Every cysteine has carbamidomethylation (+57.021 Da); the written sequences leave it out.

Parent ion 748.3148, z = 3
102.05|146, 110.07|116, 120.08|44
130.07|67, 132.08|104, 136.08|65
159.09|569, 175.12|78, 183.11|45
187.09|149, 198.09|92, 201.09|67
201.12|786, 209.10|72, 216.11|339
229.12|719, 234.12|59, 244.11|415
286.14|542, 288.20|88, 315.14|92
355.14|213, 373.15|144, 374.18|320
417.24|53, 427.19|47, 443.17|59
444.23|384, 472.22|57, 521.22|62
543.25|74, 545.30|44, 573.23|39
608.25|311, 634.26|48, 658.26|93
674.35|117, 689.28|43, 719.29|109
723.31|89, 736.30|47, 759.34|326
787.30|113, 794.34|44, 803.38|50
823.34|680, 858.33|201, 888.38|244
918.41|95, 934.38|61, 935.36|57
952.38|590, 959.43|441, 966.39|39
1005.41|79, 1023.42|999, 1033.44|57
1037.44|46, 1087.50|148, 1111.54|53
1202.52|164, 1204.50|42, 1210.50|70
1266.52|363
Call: NFFHSNYEGNDDEEQEIR
Chance of being right: 90%
Other possibilities: none found
Modifications: none; Chemical formula: C95H131N27O37; Calculated mass: 2241.9199 Da; Precursor mass error: +1.2 ppm; Matched intensity: 13%; Cleavages seen: 9 of 17; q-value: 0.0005; From protein: Terribly reduced optic lobes, isoform BD (trol, A0ACD4DAU3); Location: 261-278; Order not shown by the fragments: N1-E8, G9-N10
Fragment assignments:
- 102.05: E immonium
- 110.07: H immonium
- 120.08: F immonium
- 136.08: Y immonium
- 175.12: y1
- 234.12: a2
- 244.11: b2-H2O
- 288.20: y2
- 417.24: y3
- 545.30: y4
- 674.35: y5
- 803.38: y6
- 918.41: y7
- 1033.44: y8
- 1204.50: y10
- 1210.50: b10

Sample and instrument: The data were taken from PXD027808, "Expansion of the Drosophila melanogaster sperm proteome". The sample comes from Drosophila melanogaster. Sample conditions: strain: w1118; material: sperm from seminal vesicles; time: 7 days old; medium: cornmeal medium. The peptides come from proteins digested with trypsin. Instrument | Q Exactive.